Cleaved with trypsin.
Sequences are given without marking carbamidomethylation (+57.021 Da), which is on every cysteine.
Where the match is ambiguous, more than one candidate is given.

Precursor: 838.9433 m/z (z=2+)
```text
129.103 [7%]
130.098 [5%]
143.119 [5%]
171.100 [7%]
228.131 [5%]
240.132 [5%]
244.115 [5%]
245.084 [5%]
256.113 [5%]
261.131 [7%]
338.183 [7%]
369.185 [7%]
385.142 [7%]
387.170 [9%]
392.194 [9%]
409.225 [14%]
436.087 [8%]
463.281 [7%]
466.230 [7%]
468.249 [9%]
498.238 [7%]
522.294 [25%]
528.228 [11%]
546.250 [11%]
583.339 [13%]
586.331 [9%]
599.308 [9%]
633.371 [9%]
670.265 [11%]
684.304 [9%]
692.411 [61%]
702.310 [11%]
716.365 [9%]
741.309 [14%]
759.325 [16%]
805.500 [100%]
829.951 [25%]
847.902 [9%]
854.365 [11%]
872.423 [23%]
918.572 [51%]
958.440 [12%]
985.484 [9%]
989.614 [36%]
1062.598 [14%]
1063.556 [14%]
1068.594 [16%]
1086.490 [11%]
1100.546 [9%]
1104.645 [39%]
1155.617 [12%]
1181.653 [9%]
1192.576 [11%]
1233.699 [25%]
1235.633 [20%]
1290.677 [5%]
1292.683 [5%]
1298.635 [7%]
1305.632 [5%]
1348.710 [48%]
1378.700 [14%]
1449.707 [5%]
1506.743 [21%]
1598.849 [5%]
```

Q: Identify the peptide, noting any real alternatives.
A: GLGTDEDAIIGILAYR, 99%

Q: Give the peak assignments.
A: 143.119 is a2 | 228.131 is b3 | 338.183 is y2 | 392.194 is y3-NH3 | 409.225 is y3 | 522.294 is y4 | 670.265 is b7-H2O | 692.411 is y6 | 716.365 is y13-H2O^2 | 741.309 is b8-H2O | 759.325 is b8 | 805.500 is y7 | 829.951 is prec-H2O^2 | 918.572 is y8 | 985.484 is b10 | 989.614 is y9 | 1104.645 is y10 | 1233.699 is y11 | 1348.710 is y12

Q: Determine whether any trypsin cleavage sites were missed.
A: No missed cleavages.

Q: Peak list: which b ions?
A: b3, b8 and b10.

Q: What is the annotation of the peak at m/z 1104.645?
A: The annotation at m/z 1104.645 is y10, which stands for the last 10 residues (DAIIGILAYR), charge 1+.